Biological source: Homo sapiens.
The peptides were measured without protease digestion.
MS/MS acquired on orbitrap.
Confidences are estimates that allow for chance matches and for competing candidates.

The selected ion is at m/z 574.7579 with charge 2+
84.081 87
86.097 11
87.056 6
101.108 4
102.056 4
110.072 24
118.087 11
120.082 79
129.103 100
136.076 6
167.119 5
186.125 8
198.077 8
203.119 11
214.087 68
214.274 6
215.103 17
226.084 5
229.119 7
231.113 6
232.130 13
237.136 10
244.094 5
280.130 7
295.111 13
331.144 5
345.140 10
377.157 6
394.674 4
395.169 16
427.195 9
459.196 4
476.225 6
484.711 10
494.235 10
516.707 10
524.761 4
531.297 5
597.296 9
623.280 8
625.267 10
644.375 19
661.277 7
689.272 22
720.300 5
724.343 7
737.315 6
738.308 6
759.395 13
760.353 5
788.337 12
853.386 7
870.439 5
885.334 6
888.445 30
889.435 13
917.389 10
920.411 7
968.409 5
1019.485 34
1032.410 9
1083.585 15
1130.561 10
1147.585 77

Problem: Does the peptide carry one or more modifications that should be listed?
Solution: Yes. Mods: oxidation on M2.

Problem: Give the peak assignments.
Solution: {"y1": 118.087, "y2": 232.130, "y5": 597.296, "b2": 295.111, "b5": 689.272, "b5++": 345.140, "b6": 788.337, "b6++": 394.674, "b7": 917.389, "b7++": 459.196, "y2-NH3": 215.103, "b2-CH4SO": 231.113, "b6-CH4SO": 724.343, "b7-CH4SO": 853.386, "a5": 661.277, "int. EQH-H2O": 377.157, "int. EQH": 395.169, "int. EQHV": 494.235, "imm. N": 87.056, "imm. E": 102.056, "imm. H": 110.072, "imm. F": 120.082}

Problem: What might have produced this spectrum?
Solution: FM[+15.9949]EQHVENV (confident)